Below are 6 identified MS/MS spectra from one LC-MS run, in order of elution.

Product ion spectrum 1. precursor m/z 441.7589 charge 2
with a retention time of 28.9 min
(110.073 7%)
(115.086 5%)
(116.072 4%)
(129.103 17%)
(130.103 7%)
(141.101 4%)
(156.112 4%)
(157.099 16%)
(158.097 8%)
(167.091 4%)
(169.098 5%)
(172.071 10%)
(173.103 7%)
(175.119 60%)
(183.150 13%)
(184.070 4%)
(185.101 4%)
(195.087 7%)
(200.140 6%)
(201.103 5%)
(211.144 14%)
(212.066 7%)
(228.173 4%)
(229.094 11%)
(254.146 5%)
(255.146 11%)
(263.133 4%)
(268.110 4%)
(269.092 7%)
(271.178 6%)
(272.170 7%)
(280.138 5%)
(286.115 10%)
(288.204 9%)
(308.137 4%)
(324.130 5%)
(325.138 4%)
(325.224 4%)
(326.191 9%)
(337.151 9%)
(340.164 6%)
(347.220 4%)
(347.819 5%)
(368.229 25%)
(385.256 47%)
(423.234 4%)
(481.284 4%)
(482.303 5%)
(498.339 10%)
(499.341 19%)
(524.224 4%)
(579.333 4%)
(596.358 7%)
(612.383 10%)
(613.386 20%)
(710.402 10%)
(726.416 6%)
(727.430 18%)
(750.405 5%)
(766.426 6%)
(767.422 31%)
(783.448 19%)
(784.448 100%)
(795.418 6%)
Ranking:
1) VGNNLPLR (99%)
Elemental formula: C38H67N13O11
Protein's organism: Corynebacterium glutamicum
Order not fixed by the main ion series: none
Identified fragments: y1 (175.119), y3 (385.256), y3-17 (368.229), y7 (783.448), a2 (129.103), b2 (157.099), y4 (498.339), GNN internal (286.115), y5 (612.383), y2 (288.204), y2-17 (271.178), y7-17 (766.426)

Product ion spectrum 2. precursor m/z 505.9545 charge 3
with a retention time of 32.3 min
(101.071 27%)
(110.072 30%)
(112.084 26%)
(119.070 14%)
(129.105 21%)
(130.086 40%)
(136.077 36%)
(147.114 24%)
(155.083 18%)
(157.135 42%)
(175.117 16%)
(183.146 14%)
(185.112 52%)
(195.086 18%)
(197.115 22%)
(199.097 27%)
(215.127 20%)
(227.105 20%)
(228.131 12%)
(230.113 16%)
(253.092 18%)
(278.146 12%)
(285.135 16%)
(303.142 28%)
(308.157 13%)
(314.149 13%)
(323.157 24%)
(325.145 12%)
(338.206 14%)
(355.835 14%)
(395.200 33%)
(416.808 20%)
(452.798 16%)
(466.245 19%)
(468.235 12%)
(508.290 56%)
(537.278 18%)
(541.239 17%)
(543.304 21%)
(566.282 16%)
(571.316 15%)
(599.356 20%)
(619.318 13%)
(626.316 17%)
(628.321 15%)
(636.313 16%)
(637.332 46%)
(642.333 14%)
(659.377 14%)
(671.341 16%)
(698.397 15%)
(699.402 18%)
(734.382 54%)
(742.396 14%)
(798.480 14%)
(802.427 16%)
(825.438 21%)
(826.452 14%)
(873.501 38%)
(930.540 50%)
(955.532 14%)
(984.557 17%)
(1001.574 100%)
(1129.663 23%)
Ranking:
1) LATTQAGTIRDQLK (90%)
Elemental formula: C64H114N20O22
Protein's organism: Corynebacterium glutamicum
Order not fixed by the main ion series: L1-Q5, T8-I9, R10-L13
Identified fragments: y9 (1001.574), y8 (930.540), a2 (157.135), y1-17 (130.086), y7 (873.501), immonium Q (101.071), y1 (147.114), b7-17 (626.316), y9-17 (984.557), AGT internal (230.113), y5 (659.377)

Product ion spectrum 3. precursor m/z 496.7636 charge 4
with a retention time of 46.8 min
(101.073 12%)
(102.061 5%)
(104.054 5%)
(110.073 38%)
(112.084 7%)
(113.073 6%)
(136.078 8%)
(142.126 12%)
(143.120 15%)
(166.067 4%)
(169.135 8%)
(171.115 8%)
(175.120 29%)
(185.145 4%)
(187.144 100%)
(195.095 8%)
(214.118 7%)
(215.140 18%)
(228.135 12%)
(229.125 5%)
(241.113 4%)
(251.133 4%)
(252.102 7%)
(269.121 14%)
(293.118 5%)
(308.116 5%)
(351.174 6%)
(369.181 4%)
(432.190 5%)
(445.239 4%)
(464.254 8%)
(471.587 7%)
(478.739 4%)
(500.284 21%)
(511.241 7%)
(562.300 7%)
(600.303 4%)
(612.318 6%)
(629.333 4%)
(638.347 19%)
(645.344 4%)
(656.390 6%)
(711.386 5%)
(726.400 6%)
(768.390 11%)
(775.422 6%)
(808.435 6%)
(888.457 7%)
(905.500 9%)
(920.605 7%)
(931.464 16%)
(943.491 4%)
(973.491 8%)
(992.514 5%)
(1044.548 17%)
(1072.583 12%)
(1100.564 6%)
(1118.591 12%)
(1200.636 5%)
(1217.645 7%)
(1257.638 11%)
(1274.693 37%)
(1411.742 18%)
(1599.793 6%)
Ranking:
1) TIVAGMHGGVLYERPVER (90%)
Elemental formula: C87H142N26O25S
Protein's organism: Corynebacterium glutamicum
Order not fixed by the main ion series: T1-I2, V3-A4, G5-M6, G8-E13, P15-E17
Identified fragments: a2 (187.144), immonium H (110.073), y11 (1274.693), y1 (175.120), y4 (500.284), b2 (215.140), y12 (1411.742), y8-17 (1044.548), y7-17 (931.464), VAG internal (228.135), y6-17 (768.390), VA internal (171.115), immonium Y (136.078), GGV internal (214.118), LYER internal (562.300), y5 (656.390), y14 (1599.793), y10-17 (1200.636), immonium M (104.054), y11-17(2+) (629.333)

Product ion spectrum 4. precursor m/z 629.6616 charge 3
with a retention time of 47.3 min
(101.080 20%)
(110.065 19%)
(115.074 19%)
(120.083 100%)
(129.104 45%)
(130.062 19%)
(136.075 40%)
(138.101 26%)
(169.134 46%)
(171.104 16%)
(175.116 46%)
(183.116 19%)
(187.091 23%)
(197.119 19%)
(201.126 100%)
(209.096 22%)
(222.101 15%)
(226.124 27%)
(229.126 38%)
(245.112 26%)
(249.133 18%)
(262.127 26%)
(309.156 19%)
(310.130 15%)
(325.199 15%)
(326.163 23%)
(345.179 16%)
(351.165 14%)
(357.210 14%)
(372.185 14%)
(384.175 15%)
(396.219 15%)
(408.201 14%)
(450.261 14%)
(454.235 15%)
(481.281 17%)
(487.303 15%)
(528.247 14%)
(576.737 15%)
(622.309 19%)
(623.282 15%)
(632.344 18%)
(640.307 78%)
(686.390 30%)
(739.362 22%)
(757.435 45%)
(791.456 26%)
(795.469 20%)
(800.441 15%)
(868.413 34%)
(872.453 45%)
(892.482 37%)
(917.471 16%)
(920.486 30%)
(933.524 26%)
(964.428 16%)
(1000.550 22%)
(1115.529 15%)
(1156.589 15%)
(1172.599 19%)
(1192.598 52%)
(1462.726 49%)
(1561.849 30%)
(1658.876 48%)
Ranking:
1) DLPVNRPINEVNTYSR (90%)
Elemental formula: C81H131N25O27
Protein's organism: Corynebacterium glutamicum
Order not fixed by the main ion series: D1-L2, P3-V4, N5-R6, P7-N9, N12-S15
Identified fragments: a2 (201.126), y5 (640.307), y10 (1192.598), y12 (1462.726), y14 (1658.876), y1 (175.116), immonium Y (136.075), y7 (868.413), y6 (739.362), y5-17 (623.282)

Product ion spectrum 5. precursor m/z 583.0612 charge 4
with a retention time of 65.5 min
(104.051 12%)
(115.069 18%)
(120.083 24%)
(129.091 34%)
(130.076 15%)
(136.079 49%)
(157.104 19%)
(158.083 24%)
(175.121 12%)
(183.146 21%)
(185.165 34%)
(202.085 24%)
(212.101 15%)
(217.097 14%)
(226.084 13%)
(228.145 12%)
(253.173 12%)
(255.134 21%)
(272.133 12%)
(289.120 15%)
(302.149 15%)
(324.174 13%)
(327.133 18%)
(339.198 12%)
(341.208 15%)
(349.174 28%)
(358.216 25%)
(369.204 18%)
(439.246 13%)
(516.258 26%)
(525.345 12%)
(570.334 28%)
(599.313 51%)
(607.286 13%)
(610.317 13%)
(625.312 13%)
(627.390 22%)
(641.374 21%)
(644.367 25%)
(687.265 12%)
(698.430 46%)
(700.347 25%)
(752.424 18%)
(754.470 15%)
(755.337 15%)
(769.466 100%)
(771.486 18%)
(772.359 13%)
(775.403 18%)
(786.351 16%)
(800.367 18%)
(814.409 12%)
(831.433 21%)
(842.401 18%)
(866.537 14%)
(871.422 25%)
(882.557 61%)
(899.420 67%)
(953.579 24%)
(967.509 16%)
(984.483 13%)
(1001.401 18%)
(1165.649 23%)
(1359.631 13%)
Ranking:
1) LVDRDENGLSNYALAALRPNK (90%)
Elemental formula: C100H165N31O33
Protein's organism: Corynebacterium glutamicum
Order not fixed by the main ion series: L1-D5, E6-N7, L9-N11, L17-K21
Identified fragments: y7 (769.466), b8 (899.420), y8 (882.557), b5 (599.313), y6 (698.430), a2 (185.165), a8 (871.422), y9 (953.579), y5 (627.390), b7 (842.401), y6-17(2+) (341.208), b12-17 (1359.631), b14-17(2+) (772.359), b11(2+) (607.286), a7 (814.409)

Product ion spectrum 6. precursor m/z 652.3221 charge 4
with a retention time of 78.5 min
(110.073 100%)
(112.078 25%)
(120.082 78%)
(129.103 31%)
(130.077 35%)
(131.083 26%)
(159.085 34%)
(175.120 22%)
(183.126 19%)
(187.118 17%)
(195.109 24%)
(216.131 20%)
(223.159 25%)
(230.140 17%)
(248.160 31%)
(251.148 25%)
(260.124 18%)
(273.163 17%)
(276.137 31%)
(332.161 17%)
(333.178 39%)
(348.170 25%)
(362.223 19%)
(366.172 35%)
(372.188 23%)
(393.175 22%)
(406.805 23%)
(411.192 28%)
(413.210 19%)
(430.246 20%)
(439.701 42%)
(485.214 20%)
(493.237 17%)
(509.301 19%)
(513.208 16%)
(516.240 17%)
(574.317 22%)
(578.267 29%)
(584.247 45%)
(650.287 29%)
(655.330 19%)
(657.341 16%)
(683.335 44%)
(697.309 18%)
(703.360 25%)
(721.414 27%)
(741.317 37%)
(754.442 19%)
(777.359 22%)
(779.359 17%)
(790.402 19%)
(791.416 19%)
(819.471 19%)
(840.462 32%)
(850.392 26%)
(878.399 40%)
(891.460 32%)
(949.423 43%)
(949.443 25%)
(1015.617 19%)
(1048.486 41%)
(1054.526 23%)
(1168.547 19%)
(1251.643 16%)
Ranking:
1) DIHPDYHAVVFQDAGTGFQFLTK (90%)
Elemental formula: C121H172N30O35
Protein's organism: Corynebacterium glutamicum
Order not fixed by the main ion series: D1-H3, P4-D5, V10-T16, G17-L21, T22-K23
Identified fragments: immonium H (110.073), immonium F (120.082), PDYHA internal (584.247), b8 (949.423), b7(2+) (439.701), b9 (1048.486), b6 (741.317), b3 (366.172), y7 (840.462), y1-18 (129.103), y2 (248.160), b5 (578.267), b3-18 (348.170), HPDY internal (513.208)

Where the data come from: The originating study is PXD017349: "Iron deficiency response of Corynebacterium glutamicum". Organism: Corynebacterium glutamicum ATCC 13032. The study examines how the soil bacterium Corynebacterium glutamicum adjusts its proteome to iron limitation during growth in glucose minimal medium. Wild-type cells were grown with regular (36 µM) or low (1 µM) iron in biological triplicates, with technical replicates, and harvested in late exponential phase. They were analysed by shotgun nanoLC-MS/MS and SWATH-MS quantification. Experimental condition: strain: ATCC 13032; genotype: wild type; material: cells; medium: glucose minimal medium; time: late exponential phase; treatment: regular iron; dose: 36 µM iron. Proteins were proteolysed with trypsin. Instrument | TripleTOF 6600.